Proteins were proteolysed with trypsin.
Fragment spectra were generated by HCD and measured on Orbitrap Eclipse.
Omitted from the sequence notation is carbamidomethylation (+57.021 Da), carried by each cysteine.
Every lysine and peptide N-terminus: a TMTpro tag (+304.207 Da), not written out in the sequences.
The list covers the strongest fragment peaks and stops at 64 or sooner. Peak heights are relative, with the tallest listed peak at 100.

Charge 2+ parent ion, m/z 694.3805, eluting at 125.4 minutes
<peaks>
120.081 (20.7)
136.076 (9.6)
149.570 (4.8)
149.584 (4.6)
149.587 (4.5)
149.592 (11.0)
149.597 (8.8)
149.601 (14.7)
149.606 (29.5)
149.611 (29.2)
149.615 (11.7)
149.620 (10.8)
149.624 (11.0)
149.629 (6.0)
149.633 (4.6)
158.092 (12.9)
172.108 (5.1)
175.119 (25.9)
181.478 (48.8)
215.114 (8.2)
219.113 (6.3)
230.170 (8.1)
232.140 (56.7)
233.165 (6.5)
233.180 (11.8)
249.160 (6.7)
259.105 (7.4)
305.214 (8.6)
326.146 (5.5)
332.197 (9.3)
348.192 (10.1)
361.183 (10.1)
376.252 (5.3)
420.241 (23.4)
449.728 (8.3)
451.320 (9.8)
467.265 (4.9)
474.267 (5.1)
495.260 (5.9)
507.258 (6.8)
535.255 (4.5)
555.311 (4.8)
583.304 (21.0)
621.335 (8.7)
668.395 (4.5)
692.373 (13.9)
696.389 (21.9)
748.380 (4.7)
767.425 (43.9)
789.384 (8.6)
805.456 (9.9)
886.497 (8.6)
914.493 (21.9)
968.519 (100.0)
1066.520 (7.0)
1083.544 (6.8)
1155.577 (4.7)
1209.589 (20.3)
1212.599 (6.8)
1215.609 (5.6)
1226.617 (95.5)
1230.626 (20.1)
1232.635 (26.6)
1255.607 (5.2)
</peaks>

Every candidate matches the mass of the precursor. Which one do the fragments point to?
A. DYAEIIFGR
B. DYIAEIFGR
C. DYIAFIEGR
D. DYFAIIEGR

(C)
b and y ions that find a matching peak: 6 for A, 10 for B, 13 for C and 9 for D.

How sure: 0.99
Assigned peaks:
175.119	y1 +R
232.140	y2 +G
361.183	y3 +E
474.267	y4 +I
621.335	y5 +F
692.373	y6 +A
805.456	y7 +I
968.519	y8 +Y
420.241	b1 +D
583.304	b2 +Y
696.389	b3 +I
767.425	b4 +A
914.493	b5 +F
158.092	y1-NH3
215.114	y2-NH3
555.311	a2
668.395	a3
886.497	a5
219.113	internal AF
332.197	internal IAF
348.192	internal YIA
495.260	internal YIAF
120.081	imm F
136.076	imm Y
305.214	tag ion